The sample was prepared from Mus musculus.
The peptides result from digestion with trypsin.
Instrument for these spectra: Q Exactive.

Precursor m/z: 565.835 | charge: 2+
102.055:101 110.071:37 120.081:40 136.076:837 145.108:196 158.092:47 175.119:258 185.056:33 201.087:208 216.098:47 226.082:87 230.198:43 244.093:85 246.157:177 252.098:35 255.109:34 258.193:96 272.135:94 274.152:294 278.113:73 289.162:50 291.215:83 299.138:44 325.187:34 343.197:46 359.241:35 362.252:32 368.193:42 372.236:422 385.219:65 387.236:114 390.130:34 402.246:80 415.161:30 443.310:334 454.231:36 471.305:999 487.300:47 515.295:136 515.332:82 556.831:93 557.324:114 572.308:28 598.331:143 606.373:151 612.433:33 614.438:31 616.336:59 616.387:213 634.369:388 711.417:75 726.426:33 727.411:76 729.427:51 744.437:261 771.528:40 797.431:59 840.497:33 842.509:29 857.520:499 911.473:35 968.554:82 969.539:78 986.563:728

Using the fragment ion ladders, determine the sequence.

Precursor m/z 565.835 at 2+ works out to 1129.655 Da neutral mass.

y ladder from the C-terminus, baseline water + proton = 19.018:
y1 175.119: +156.101 = R
y2 289.162: +114.043 = N
y3 402.246: +113.084 = L/I
y4 515.332: +113.086 = L/I
y6 744.437: +229.105 = perhaps Q + T (order unknown)
y7 857.520: +113.083 = L/I
From the final y ion to the whole peptide (MH+): 273.14 = E with the terminal +144.10

b series from the N-terminal end, starting value H+ (1.007):
b1 274.152: +273.145 = E with the terminal +144.10
b2 387.236: +113.084 = L/I
b3 515.295: +128.059 = Q
b5 729.427: +214.132 = perhaps L/I + T (order unknown)
b6 842.509: +113.082 = L/I
Gap from the last b ion to MH+ - H2O: 270.14 = perhaps N + R (order unknown)

The complement of y 515.332 lies 101.04 from b 515.295: T

The peptide [iTRAQ4plex]-ELQTILNR is the match, with a theoretical mass of 1129.658 Da. Caveat: nothing in these steps tells L from I.

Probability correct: 0.99
Peaks accounted for:
* 857.520 = y7
* 274.152 = b1
* 744.437 = y6
* 175.119 = y1
* 145.108 = whole tag
* 246.157 = a1
* 598.331 = b4-H2O
* 515.295 = b3
* 387.236 = b2
* 557.324 = prec-NH3^2+
* 102.055 = imm E
* 272.135 = y2-NH3
* 556.831 = prec-H2O^2+
* 515.332 = y4
* 402.246 = y3
* 727.411 = y6-NH3
* 711.417 = b5-H2O
* 385.219 = y3-NH3
* 729.427 = b5
* 289.162 = y2
* 158.092 = y1-NH3
* 487.300 = a3
* 343.197 = int LQT
* 359.241 = a2
* 325.187 = int LQT-H2O
* 840.497 = y7-NH3
* 726.426 = y6-H2O
* 842.509 = b6